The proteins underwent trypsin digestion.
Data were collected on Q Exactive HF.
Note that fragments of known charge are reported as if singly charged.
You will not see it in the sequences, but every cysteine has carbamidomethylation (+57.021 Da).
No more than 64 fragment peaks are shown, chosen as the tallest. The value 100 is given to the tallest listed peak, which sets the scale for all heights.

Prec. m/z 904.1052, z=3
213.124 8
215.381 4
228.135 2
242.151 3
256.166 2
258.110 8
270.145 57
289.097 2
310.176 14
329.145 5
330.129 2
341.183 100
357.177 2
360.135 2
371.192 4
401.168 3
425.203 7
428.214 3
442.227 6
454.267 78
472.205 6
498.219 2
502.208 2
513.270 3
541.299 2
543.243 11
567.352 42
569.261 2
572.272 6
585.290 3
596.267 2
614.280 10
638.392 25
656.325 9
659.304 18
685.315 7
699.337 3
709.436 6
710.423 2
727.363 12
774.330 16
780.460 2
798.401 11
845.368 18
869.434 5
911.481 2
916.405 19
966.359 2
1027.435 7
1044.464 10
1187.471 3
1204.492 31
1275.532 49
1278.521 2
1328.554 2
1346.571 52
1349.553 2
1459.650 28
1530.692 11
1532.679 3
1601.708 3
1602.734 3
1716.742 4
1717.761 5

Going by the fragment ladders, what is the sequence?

Taking the precursor at m/z 904.1052 with its charge of 3+, we get a neutral mass of 2709.294 Da.

y ions read from the C-terminal end; the starting point is water plus a proton (19.018):
y2 310.176: +291.158 = a gap consistent with K + Y
y3 425.203: +115.027 = D
y4 572.272: +147.069 = F
y5 659.304: +87.032 = S
y6 774.330: +115.026 = D
y7 845.368: +71.038 = A
y8 916.405: +71.037 = A
y9 1044.464: +128.059 = Q
y10 1204.492: +160.028 = C(+57.02)
y11 1275.532: +71.040 = A
y12 1346.571: +71.039 = A
y13 1459.650: +113.079 = L/I
y14 1530.692: +71.042 = A
y16 1716.742: +186.050 = a gap consistent with A + D, or E + G
Gap between the last y ion and the whole peptide (MH+): 993.56 = an unread stretch

b ions, from the N-terminus, starting at a proton (1.007):
b? 213.124: +212.117 = an unread stretch
b? 270.145: +57.021 = G
b? 341.183: +71.038 = A
b? 454.267: +113.084 = L/I
b? 567.352: +113.085 = L/I
b? 638.392: +71.040 = A
b? 780.460: +142.068 = perhaps A + A

From b 780.460, y 1716.742 and the neutral mass: 214.11 = a gap consistent with D + V

So far the sequence reads [212.117 Da]GALLA[142.068 Da][214.11 Da][186.050 Da]ALAACQAADSFD[291.158 Da], with masses in place of the unread parts. Each L may be isoleucine.

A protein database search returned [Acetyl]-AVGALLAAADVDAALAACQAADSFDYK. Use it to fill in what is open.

The gap of 212.117 is [Acetyl]-AV, calculated 212.116.
The gap of 142.068 is AA, calculated 142.074.
The gap of 214.11 is DV, calculated 214.095.
The gap of 186.050 is DA, calculated 186.064.
The gap of 291.158 is YK, calculated 291.158.
Peptide mass: 2709.296 Da (calculated).

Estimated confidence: 99%
Matched peaks:
213.12 → b2
228.14 → int. VGA
242.15 → a3
256.17 → int. LAA
258.11 → int. AAD
270.15 → b3
289.10 → int. CQ
310.18 → y2
329.15 → int. AAAD
330.13 → int. DVD
341.18 → b4
357.18 → int. AADV
360.14 → int. ACQ
371.19 → int. DAAL
401.17 → int. ADVD
425.20 → y3
454.27 → b5
567.35 → b6
572.27 → y4
638.39 → b7
659.30 → y5
774.33 → y6
780.46 → b9
845.37 → y7
916.41 → y8
1027.44 → y9-NH3
1044.46 → y9
1187.47 → y10-NH3
1204.49 → y10
1275.53 → y11
1328.55 → y12-H2O
1346.57 → y12
1459.65 → y13
1530.69 → y14
1716.74 → y16